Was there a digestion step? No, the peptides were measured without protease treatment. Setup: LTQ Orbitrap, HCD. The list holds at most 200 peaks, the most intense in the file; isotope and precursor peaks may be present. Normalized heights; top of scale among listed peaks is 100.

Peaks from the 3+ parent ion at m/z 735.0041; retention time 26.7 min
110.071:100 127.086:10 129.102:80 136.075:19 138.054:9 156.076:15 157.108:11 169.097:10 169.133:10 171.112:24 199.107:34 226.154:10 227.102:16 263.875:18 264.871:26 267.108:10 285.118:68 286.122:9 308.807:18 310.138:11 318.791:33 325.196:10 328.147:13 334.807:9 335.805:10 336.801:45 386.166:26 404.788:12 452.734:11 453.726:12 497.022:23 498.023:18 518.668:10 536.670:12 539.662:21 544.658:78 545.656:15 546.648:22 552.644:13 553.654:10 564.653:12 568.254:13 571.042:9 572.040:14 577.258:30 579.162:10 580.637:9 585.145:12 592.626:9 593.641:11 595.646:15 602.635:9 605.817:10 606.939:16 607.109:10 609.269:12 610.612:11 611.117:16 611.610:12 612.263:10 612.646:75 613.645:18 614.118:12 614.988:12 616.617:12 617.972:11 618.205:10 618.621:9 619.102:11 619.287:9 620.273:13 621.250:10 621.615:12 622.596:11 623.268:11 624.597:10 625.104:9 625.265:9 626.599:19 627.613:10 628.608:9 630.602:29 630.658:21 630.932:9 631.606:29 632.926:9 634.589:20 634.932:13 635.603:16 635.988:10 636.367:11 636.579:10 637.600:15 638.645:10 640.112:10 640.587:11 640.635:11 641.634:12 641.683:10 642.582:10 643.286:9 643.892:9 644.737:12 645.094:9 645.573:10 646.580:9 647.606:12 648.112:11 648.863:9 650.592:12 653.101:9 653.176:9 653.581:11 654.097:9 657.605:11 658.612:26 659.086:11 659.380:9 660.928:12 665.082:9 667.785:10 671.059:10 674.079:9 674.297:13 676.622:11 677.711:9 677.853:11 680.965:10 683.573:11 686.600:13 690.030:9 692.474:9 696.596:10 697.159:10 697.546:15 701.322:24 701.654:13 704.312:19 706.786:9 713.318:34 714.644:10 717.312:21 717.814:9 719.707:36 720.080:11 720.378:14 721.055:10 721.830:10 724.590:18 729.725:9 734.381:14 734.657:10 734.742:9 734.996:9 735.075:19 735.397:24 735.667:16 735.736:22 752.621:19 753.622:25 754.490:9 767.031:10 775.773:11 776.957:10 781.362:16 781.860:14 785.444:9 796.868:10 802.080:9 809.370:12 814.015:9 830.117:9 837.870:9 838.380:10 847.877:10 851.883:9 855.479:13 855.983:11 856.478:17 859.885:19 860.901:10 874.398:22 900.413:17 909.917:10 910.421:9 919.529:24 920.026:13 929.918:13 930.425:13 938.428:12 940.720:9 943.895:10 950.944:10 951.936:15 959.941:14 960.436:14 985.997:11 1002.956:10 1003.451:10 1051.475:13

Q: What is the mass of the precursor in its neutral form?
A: Mass (neutral) 2201.990 Da, computed as (m/z − 1.00728) × 3.

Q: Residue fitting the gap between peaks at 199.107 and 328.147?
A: The spacing of 129.040 matches glutamate (E), whose residue mass is 129.043.

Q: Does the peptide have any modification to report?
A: No, none.

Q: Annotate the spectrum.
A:
110.071: immonium H
136.075: immonium Y
171.112: a_2
199.107: b_2
267.108: y_2-18
285.118: y_2
286.122: y_2 M+1
310.138: b_3-18
328.147: b_3
386.166: y_3
625.265: b_5-17
701.322: y_17^3
701.654: y_17^3 M+1
717.312: y_12^2
717.814: y_12^2 M+1
734.996: p^3
781.362: y_13^2
781.860: y_13^2 M+1
859.885: b_14^2
874.398: y_14^2
900.413: b_15-18^2
929.918: y_15-17^2
930.425: y_15-17^2 M+1
938.428: y_15^2
950.944: b_16-18^2
959.941: b_16^2
960.436: b_16^2 M+1
1002.956: y_16^2
1003.451: y_16^2 M+1
1051.475: y_17^2

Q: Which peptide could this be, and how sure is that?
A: TPEQWKSHRSYSCQVTHE (prob. 0.99)